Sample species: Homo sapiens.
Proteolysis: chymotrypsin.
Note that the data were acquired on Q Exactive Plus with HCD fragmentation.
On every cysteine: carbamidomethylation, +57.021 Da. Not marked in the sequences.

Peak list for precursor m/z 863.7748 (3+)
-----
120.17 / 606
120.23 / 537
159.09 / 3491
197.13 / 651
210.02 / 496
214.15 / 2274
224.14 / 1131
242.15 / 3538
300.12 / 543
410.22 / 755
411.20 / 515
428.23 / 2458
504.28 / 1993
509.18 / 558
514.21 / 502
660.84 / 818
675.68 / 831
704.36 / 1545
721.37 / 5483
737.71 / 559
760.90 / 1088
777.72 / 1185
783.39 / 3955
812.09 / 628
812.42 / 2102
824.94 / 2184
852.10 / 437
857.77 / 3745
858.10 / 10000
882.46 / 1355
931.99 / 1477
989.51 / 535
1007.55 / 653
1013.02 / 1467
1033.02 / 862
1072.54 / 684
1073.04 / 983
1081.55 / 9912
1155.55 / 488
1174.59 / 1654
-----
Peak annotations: 858.10 = precursor-NH3^3, 1081.55 = y20^2, 721.37 = y20^3, 783.39 = y21^3, 857.77 = precursor-H2O^3, 242.15 = b2, 159.09 = W immonium, 428.23 = b3, 214.15 = a2, 824.94 = y15^2, 504.28 = y9^2, 1174.59 = y21^2, 704.36 = y13^2, 931.99 = y17^2, 882.46 = y16^2, 224.14 = b2-H2O, 760.90 = y14^2, 1073.04 = y20-NH3^2, 1033.02 = y19^2, 660.84 = y12^2, 410.22 = b3-H2O, 1072.54 = y20-H2O^2, 1007.55 = y9, 300.12 = internal PSD, 989.51 = y18^2, 411.20 = b3-NH3, 514.21 = internal PSDVD
Possible peptides:
1. QLWPSDVDKLSPTDNLPRGSRAH, confident, 99%
Molecular formula: C112H177N35O36
Calculated monoisotopic mass: 2588.3095 Da
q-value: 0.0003
Source protein: 2',3'-cyclic-nucleotide 3'-phosphodiesterase (CNP, P09543)
Protein's organism: Homo sapiens
Observed mass: 2588.303 Da